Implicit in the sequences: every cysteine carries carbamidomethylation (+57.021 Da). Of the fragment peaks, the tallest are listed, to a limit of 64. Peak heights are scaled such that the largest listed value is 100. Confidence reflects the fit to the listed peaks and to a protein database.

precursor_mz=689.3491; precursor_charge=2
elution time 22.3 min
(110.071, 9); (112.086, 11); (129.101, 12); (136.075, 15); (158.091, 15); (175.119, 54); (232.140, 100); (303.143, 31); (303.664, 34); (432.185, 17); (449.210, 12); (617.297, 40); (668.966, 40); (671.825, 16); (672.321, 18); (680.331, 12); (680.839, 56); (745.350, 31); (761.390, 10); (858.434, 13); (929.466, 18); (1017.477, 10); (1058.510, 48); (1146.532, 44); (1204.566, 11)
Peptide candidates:
  YREALQGQAEGR	99%
Calculated mass: 1376.6797 Da
Explained intensity: 78%
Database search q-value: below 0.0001
Annotation: {"112.086": "immonium R-NH3", "136.075": "immonium Y", "158.091": "y1-NH3", "175.119": "y1", "232.140": "y2", "303.143": "b2-NH3", "432.185": "b3-NH3", "449.210": "b3", "617.297": "y6", "680.331": "parent-H2O++", "680.839": "parent-NH3++", "745.350": "y7", "761.390": "b6", "858.434": "y8", "929.466": "y9", "1058.510": "y10", "1146.532": "b10"}

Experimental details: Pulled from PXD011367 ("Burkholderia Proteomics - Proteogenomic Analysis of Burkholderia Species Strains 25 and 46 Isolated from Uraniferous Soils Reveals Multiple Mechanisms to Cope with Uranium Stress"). The sample derives from Burkholderia sp. H5.7(2011). Conditions of this sample: strain: SRS-46; genome: SAMN08567954; material: cells; treatment: uranyl nitrate; dose: 1000 µM uranium; time: 1 day; medium: 4 M medium with 0.04% yeast extract. Protease: trypsin. Spectrometer: Q Exactive.